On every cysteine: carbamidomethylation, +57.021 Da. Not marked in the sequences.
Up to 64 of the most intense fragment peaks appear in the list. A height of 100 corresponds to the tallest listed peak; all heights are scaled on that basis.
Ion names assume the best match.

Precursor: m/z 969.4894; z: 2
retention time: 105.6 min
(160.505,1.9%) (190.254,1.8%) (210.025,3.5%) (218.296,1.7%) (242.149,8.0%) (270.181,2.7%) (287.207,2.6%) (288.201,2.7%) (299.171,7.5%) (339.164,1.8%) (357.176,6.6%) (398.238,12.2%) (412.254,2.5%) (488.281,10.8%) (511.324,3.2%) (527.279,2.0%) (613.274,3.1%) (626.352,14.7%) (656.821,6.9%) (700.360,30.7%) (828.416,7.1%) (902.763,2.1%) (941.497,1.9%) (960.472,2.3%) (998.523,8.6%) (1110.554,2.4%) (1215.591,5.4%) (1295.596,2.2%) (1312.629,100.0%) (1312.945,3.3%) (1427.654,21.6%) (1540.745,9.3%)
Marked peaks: 288.20 (y2 +IR), 488.28 (y4 +AE), 700.36 (y6 +PD), 828.42 (y7 +Q), 941.50 (y8 +L), 998.52 (y9 +G), 1215.59 (y11 +GC), 1312.63 (y12 +P), 656.82 (y12++), 1427.65 (y13 +D), 1540.75 (y14 +L), 270.18 (b3 +VGL), 398.24 (b4 +Q), 511.32 (b5 +L), 626.35 (b6 +D), 1110.55 (b11), 1295.60 (y12-NH3), 960.47 (p-H2O++), 242.15 (internal LQ), 299.17 (internal GLQ), 357.18 (internal QLD), 412.25 (internal GLQL), 613.27 (internal PGCGLQ)
Rank 1: VGLQLDPGCGLQPDAEIR
Certainty: near certain
Elemental formula: C82H136N24O28S; Theoretical neutral mass: 1936.9677 Da; Precursor error: -1.8 ppm; Matched intensity: 93%; Cleavages seen: 11 of 17; Protein: Probable amidase (PA0704, Q9I5M2); Residues: 257-274; Taxon: Pseudomonas aeruginosa

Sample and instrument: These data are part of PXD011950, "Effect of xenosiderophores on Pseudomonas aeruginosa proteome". Biological source: Pseudomonas aeruginosa PAO1. Sample details: strain: PAO1; material: cell lysate; medium: iron-starvation medium. Proteins were cut into peptides with trypsin. The instrument in this experiment was Q Exactive.